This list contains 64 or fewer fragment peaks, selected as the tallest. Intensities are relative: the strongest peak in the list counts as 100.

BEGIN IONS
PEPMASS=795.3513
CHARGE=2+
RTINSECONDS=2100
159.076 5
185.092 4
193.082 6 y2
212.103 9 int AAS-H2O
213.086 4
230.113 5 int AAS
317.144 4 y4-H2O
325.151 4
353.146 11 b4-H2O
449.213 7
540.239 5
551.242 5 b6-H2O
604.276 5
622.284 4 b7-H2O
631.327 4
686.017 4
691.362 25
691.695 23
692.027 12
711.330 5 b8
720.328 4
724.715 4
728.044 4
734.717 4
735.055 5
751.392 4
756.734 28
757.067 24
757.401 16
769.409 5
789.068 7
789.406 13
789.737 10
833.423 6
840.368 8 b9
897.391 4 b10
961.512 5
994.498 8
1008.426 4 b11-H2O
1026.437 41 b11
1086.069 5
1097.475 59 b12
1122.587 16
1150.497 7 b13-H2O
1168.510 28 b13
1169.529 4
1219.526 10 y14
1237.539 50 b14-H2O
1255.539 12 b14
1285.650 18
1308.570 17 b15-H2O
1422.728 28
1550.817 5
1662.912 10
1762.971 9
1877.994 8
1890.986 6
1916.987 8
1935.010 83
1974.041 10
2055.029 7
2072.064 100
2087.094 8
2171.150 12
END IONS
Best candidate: EPGSPTAAEGEAASAASS
Probability: 0.99
Alternative assignments: none found
PTMs: none
Elemental formula: C63H100N18O30
Calculated mass: 1588.6853 Da
Mass error: +1.7 ppm
Explained intensity: 33%
From protein: Myristoylated alanine-rich C-kinase substrate (MARCKS, P29966)
Position in protein: 115-132

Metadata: Sample source (organism): Homo sapiens. The study identifies influenza B virus peptides presented by HLA-B*07:02, -B*08:01 and -B*35:01, using C1R B-lymphoblastoid cells transfected with each allele, infected with influenza B or left uninfected, and profiling HLA class I immunopeptidomes. This deposit holds the uninfected C1R.B*07:02 and C1R.B*35:01 samples, each split into 9 peptide fraction pools. Sample conditions: strain: C1R.B*07:02; material: B-lymphoblastoid cells; genotype: transfected with HLA-B*07:02; treatment: uninfected; extract: HLA class I peptides immunopurified with W6/32 antibody; fraction: pool 6. The peptides were measured without protease digestion. MS instrument: Q Exactive.